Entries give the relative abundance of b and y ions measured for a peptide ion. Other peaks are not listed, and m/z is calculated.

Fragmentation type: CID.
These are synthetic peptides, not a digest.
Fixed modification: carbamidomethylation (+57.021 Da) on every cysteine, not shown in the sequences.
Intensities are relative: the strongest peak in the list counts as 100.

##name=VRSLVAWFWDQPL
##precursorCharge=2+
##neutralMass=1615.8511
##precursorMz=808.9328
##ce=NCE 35
[229.155]=6 y(2)
[357.213]=8 y(3)
[456.293]=3 b(4)
[472.240]=3 y(4)
[480.277]=1 b(8) 2+
[555.361]=28 b(5)
[573.316]=8 b(9) 2+
[626.398]=29 b(6)
[630.830]=3 b(10) 2+
[658.320]=31 y(5)
[694.859]=33 b(11) 2+
[743.385]=100 b(12) 2+
[759.399]=3 y(12) 2+
[812.478]=4 b(7)
[959.546]=31 b(8)
[991.467]=15 y(7)
[1062.504]=16 y(8)
[1145.625]=22 b(9)
[1161.573]=4 y(9)
[1260.652]=14 b(10)
[1274.657]=1 y(10)
[1388.711]=74 b(11)
$$$$

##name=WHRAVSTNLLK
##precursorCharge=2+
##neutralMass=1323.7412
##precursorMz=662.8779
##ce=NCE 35
[260.197]=8 y(2)
[324.146]=7 b(2)
[373.281]=4 y(3)
[419.720]=2 b(7) 2+
[476.741]=37 b(8) 2+
[480.247]=7 b(3)
[487.324]=5 y(4)
[501.309]=3 y(9) 2+
[533.283]=100 b(9) 2+
[551.284]=3 b(4)
[569.838]=10 y(10) 2+
[588.372]=5 y(5)
[589.825]=60 b(10) 2+
[650.352]=17 b(5)
[675.404]=8 y(6)
[774.472]=2 y(7)
[838.432]=1 b(7)
[845.509]=9 y(8)
[952.475]=14 b(8)
[1001.610]=10 y(9)
[1065.559]=39 b(9)
[1178.643]=38 b(10)
$$$$

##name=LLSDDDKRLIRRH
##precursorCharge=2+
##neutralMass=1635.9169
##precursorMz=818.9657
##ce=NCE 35
[312.178]=1 y(2)
[489.825]=19 y(7) 2+
[547.339]=38 y(8) 2+
[604.852]=27 y(9) 2+
[659.288]=2 b(6)
[662.366]=2 y(10) 2+
[663.380]=6 b(11) 2+
[694.447]=1 y(5)
[741.431]=100 b(12) 2+
[762.424]=1 y(12) 2+
[787.383]=2 b(7)
[1325.754]=1 b(11)
$$$$

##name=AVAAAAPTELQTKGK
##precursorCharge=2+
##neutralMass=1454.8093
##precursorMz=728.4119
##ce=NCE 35
[242.150]=3 b(3)
[313.187]=6 b(4)
[332.229]=2 y(3)
[384.224]=14 b(5)
[402.235]=2 y(7) 2+
[433.277]=4 y(4)
[455.261]=15 b(6)
[501.285]=6 y(9) 2+
[536.803]=4 y(10) 2+
[552.314]=1 b(7)
[561.336]=3 y(5)
[572.322]=6 y(11) 2+
[607.841]=12 y(12) 2+
[643.359]=36 y(13) 2+
[653.362]=5 b(8)
[674.420]=7 y(6)
[692.893]=4 y(14) 2+
[782.404]=1 b(9)
[803.462]=3 y(7)
[895.488]=2 b(10)
[904.510]=2 y(8)
[1001.563]=100 y(9)
[1023.547]=2 b(11)
[1072.600]=36 y(10)
[1124.595]=2 b(12)
[1143.637]=12 y(11)
[1214.674]=2 y(12)
[1252.690]=2 b(13)
[1285.711]=3 y(13)
[1309.711]=1 b(14)
$$$$

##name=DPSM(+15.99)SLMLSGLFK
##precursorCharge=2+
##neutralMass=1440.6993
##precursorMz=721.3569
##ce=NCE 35
[213.087]=3 b(2)
[294.181]=26 y(2)
[300.119]=12 b(3)
[332.705]=2 y(6) 2+
[407.265]=8 y(3)
[447.154]=13 b(4)
[454.767]=1 y(8) 2+
[464.287]=57 y(4)
[498.283]=2 y(9) 2+
[534.186]=18 b(5)
[551.319]=83 y(5)
[571.801]=8 y(10) 2+
[615.317]=47 y(11) 2+
[647.271]=35 b(6)
[663.843]=41 y(12) 2+
[664.403]=90 y(6)
[778.311]=39 b(7)
[795.443]=93 y(7)
[891.395]=55 b(8)
[908.527]=38 y(8)
[978.427]=39 b(9)
[995.559]=100 y(9)
[1035.448]=7 b(10)
[1142.595]=35 y(10)
[1148.533]=36 b(11)
[1229.627]=24 y(11)
[1295.601]=22 b(12)
$$$$

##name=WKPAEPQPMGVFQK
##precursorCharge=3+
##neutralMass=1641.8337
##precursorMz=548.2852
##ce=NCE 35
[315.182]=6 b(2)
[355.189]=4 y(6) 2+
[403.715]=60 y(7) 2+
[412.234]=1 b(3)
[419.216]=100 b(7) 2+
[422.240]=2 y(3)
[467.744]=2 y(8) 2+
[516.271]=26 y(9) 2+
[521.308]=3 y(4)
[533.263]=5 b(9) 2+
[578.330]=10 y(5)
[611.308]=2 b(11) 2+
[612.314]=21 b(5)
[664.837]=31 y(12) 2+
[684.842]=1 b(12) 2+
[709.367]=11 b(6)
[728.884]=3 y(13) 2+
[748.871]=3 b(13) 2+
[806.423]=85 y(7)
[837.425]=28 b(7)
$$$$

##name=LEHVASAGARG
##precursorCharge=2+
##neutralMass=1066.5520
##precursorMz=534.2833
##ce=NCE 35
[243.134]=2 b(2)
[360.199]=8 y(4)
[380.193]=22 b(3)
[413.220]=100 y(9) 2+
[431.236]=9 y(5)
[477.741]=6 y(10) 2+
[479.261]=26 b(4)
[496.767]=16 b(10) 2+
[518.268]=18 y(6)
[550.298]=13 b(5)
[589.305]=59 y(7)
[637.330]=5 b(6)
[688.374]=29 y(8)
[708.367]=5 b(7)
[765.389]=1 b(8)
[825.433]=7 y(9)
$$$$

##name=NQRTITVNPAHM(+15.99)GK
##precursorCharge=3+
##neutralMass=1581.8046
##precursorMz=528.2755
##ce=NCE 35
[176.088]=1 y(3) 2+
[204.134]=4 y(2)
[243.109]=3 b(2)
[244.618]=2 y(4) 2+
[250.632]=2 b(4) 2+
[307.174]=6 b(5) 2+
[328.663]=35 y(6) 2+
[351.170]=9 y(3)
[357.698]=10 b(6) 2+
[385.684]=37 y(7) 2+
[399.210]=25 b(3)
[407.233]=13 b(7) 2+
[435.219]=20 y(8) 2+
[464.254]=19 b(8) 2+
[485.742]=12 y(9) 2+
[488.229]=30 y(4)
[500.258]=21 b(4)
[512.780]=10 b(9) 2+
[542.284]=8 y(10) 2+
[548.299]=7 b(10) 2+
[559.266]=10 y(5)
[592.808]=33 y(11) 2+
[613.342]=24 b(5)
[616.828]=9 b(11) 2+
[656.318]=100 y(6)
[670.859]=13 y(12) 2+
[690.346]=11 b(12) 2+
[714.389]=30 b(6)
[718.857]=21 b(13) 2+
[734.888]=7 y(13) 2+
[770.361]=36 y(7)
[813.458]=45 b(7)
[869.430]=4 y(8)
[927.501]=26 b(8)
[970.477]=2 y(9)
[1095.591]=1 b(10)
$$$$

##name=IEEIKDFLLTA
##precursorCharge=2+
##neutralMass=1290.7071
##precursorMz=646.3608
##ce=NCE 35
[191.103]=6 y(2)
[243.134]=7 b(2)
[304.187]=6 y(3)
[372.177]=5 b(3)
[417.271]=2 y(4)
[438.229]=2 b(7) 2+
[460.776]=1 y(8) 2+
[485.261]=13 b(4)
[494.771]=3 b(8) 2+
[525.297]=4 y(9) 2+
[551.313]=15 b(9) 2+
[564.339]=6 y(5)
[589.819]=11 y(10) 2+
[601.837]=100 b(10) 2+
[613.356]=8 b(5)
[679.366]=2 y(6)
[728.383]=3 b(6)
[807.461]=13 y(7)
[875.451]=9 b(7)
[920.545]=6 y(8)
[988.535]=17 b(8)
[1049.588]=16 y(9)
[1101.619]=59 b(9)
[1178.630]=1 y(10)
$$$$

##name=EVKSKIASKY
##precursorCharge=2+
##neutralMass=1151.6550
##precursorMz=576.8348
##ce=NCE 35
[182.081]=2 y(1)
[310.176]=3 y(2)
[378.734]=4 b(7) 2+
[397.208]=5 y(3)
[444.245]=2 b(4)
[462.779]=1 y(8) 2+
[468.245]=7 y(4)
[486.298]=100 b(9) 2+
[512.313]=1 y(9) 2+
[685.424]=5 b(6)
[709.424]=13 y(6)
[756.461]=8 b(7)
[843.493]=7 b(8)
[971.588]=2 b(9)
$$$$

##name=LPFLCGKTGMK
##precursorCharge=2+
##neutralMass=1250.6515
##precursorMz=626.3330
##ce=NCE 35
[211.144]=3 b(2)
[335.175]=2 y(3)
[358.213]=12 b(3)
[391.188]=3 y(7) 2+
[436.222]=7 y(4)
[447.730]=3 y(8) 2+
[471.297]=7 b(4)
[487.760]=2 b(9) 2+
[521.265]=31 y(9) 2+
[553.280]=3 b(10) 2+
[564.317]=2 y(5)
[569.791]=100 y(10) 2+
[621.339]=2 y(6)
[688.349]=1 b(6)
[781.370]=30 y(7)
[816.444]=5 b(7)
[894.454]=19 y(8)
[917.491]=1 b(8)
[974.513]=2 b(9)
[1041.522]=20 y(9)
[1105.553]=8 b(10)
[1138.575]=2 y(10)
$$$$

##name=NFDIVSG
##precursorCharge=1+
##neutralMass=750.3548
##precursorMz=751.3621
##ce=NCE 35
[262.119]=10 b(2)
[375.224]=1 y(4)
[377.146]=21 b(3)
[490.230]=52 b(4)
[589.298]=100 b(5)
[676.330]=41 b(6)
$$$$